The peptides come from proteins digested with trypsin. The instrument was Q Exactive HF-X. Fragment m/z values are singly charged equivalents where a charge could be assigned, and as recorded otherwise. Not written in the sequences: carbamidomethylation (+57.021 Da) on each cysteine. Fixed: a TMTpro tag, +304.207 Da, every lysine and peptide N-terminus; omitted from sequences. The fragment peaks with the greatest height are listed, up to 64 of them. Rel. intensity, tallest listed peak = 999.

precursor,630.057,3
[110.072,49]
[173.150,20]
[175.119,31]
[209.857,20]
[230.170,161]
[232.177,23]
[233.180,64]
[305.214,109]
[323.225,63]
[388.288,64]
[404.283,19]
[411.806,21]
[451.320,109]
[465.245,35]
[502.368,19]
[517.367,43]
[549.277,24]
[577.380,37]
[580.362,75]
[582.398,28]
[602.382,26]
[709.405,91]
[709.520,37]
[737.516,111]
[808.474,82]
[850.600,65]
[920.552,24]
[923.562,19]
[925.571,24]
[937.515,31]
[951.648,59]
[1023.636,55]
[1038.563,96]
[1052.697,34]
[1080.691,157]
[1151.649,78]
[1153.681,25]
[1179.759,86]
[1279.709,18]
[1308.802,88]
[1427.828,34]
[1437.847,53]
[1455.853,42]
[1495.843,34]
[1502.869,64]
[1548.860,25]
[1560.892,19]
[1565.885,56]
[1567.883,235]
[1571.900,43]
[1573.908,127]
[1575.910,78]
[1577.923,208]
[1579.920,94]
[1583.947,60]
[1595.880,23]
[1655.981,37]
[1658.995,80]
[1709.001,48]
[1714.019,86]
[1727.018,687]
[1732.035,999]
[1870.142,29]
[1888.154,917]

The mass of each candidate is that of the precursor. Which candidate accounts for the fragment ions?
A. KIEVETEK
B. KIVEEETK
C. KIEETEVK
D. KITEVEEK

Answer: D (KITEVEEK). Tally of matched b and y ions: 8 for A, 6 for B, 6 for C and 14 for D.

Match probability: 0.99
Explained peaks:
- 305.214: whole tag
- 451.320: y1
- 580.362: y2
- 709.405: y3
- 709.520: a1
- 737.516: b1
- 808.474: y4
- 850.600: b2
- 937.515: y5
- 951.648: b3
- 1038.563: y6
- 1052.697: a4
- 1080.691: b4
- 1151.649: y7
- 1179.759: b5
- 1308.802: b6
- 1437.847: b7
- 1888.154: prec